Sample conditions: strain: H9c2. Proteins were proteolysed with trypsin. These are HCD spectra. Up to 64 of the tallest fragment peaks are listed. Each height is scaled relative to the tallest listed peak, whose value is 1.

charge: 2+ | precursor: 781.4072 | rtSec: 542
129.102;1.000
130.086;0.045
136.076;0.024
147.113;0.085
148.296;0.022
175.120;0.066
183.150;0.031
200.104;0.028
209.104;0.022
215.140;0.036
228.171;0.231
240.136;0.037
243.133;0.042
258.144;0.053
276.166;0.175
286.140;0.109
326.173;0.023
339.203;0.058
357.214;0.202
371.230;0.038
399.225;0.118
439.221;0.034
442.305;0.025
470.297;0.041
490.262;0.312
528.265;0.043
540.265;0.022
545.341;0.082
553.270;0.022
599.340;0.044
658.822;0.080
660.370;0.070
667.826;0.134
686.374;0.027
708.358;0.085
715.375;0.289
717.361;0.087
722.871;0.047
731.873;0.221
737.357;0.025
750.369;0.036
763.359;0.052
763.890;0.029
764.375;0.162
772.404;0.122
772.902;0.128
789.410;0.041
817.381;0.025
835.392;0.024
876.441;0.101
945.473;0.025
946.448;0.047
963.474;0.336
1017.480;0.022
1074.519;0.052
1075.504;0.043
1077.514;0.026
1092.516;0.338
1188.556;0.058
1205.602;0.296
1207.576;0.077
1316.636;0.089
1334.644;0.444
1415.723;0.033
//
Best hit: VKELESSEDRLEK
Posterior probability: 99%
Could also be: n/a
Elemental formula: C65H112N18O26
Precursor mass error: +0.2 ppm
Intensity explained: 68%
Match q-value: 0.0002
Annotated peaks:
y1-H2O 129.102
y1-NH3 130.086
y1 147.113
internal-EL-CO 215.140
b2 228.171
internal-EL 243.133
y2-H2O 258.144
b3-H2O 339.203
b3 357.214
y3-H2O 371.230
a4 442.305
b4 470.297
y4 545.341
b5 599.340
y11-H2O++ 658.822
y5 660.370
y11++ 667.826
b6 686.374
b12++ 708.358
y12-H2O++ 722.871
y12++ 731.873
precursor-H2O++ 772.404
precursor-NH3++ 772.902
y6 789.410
y7 876.441
y8-NH3 946.448
y8 963.474
b9 1017.480
y9 1092.516
y10 1205.602
y11-H2O 1316.636
y11 1334.644